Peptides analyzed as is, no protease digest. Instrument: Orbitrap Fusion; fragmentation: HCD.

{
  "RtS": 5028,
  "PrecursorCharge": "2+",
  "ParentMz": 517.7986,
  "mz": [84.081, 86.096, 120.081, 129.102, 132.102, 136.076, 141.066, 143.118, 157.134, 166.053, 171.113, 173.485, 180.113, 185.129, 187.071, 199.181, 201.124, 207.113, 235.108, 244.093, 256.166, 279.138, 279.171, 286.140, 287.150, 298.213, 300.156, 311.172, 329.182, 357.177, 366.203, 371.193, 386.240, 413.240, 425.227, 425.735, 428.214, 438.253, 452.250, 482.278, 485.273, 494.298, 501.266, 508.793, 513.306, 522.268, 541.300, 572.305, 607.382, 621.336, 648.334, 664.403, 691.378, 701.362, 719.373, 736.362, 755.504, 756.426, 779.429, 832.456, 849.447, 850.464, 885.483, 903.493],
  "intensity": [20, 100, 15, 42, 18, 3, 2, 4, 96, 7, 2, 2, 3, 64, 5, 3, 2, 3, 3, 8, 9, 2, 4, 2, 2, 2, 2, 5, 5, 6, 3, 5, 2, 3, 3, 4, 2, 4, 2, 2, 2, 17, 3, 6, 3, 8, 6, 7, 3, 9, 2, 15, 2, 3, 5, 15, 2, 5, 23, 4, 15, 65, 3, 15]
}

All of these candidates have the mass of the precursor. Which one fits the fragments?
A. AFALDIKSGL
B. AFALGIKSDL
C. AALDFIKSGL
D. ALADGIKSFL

Result: D, ALADGIKSFL. Matched b and y ions by option: 4 for A, 4 for B, 8 for C and 18 for D.

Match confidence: very strong, 99%
Peak identities: 132.102 (y1) | 279.171 (y2) | 366.203 (y3) | 494.298 (y4) | 607.382 (y5) | 664.403 (y6) | 779.429 (y7) | 850.464 (y8) | 425.735 (y8^2) | 482.278 (y9^2) | 185.129 (b2) | 256.166 (b3) | 371.193 (b4) | 428.214 (b5) | 541.300 (b6) | 756.426 (b8) | 903.493 (b9) | 452.250 (b9^2) | 832.456 (y8-H2O) | 885.483 (b9-H2O) | 157.134 (a2) | 513.306 (a6) | 508.793 (precursor-H2O^2) | 143.118 (int(GI-CO)) | 171.113 (int(GI)) | 187.071 (int(AD)) | 207.113 (int(SF-CO)) | 235.108 (int(SF)) | 244.093 (int(ADG)) | 286.140 (int(DGI)) | 300.156 (int(LAD)) | 357.177 (int(LADG)) | 386.240 (int(GIKS)) | 84.081 (K-NH3 immonium) | 86.096 (L/I immonium) | 120.081 (F immonium)
Probably mixed in: ALLDVFREA, charge 2, m/z 517.29; its peaks: 298.213 (b3) | 413.240 (b4) | 522.268 (y4) | 621.336 (y5) | 736.362 (y6) | 849.447 (y7)